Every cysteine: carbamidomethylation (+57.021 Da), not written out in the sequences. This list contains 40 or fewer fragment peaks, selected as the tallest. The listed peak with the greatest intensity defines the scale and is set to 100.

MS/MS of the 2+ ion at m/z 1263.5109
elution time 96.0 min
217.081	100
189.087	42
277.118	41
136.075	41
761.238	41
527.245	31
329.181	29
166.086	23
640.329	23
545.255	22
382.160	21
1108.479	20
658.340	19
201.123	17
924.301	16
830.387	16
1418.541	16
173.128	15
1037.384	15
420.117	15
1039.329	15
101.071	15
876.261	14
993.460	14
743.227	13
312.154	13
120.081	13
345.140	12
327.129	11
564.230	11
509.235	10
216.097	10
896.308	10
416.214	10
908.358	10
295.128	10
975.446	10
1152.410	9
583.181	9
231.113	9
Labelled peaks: y(1) 166.086, y(2) 295.128, y(3) 382.160, y(12) 1418.541, b(2) 201.123, b(3) 329.181, b(4) 416.214, b(5) 545.255, b(6) 658.340, b(8) 830.387, b(10) 1108.479, y(2)-H2O 277.118, b(3)-NH3 312.154, b(5)-H2O 527.245, b(6)-H2O 640.329, b(9)-H2O 975.446, a(2) 173.128, internal SE-CO 189.087, internal QS 216.097, internal SE 217.081, internal QSE-H2O 327.129, internal QSE 345.140, internal CGSD 420.117, imm(Q) 101.071, imm(F) 120.081, imm(Y) 136.075
First choice: TVQSELGDYDPDECGSDYISEF
Match confidence: 99%
Modified residues: only the fixed ones
Molecular formula: C107H152N24O45S
Monoisotopic mass: 2525.0064 Da
Precursor mass error: +0.3 ppm
Matched intensity: 75%
Protein: Band 4.1-like protein 3 (EPB41L3, Q9Y2J2)
Protein positions: 232-253
Organism: Homo sapiens

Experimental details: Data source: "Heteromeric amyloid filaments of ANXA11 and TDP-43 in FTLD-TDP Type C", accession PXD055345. Species sampled: Homo sapiens. Sarkosyl-insoluble filaments were extracted from cortex of individuals with FTLD-TDP Type C and analysed by chymotryptic peptide mass spectrometry. The aim was to identify the proteins that make up the filaments, including ANXA11 together with TDP-43. Runs are STAGE-tip peptide fractions from two individuals. Protein cleavage by chymotrypsin. Fragmentation was carried out by HCD, with Q Exactive Plus as the instrument.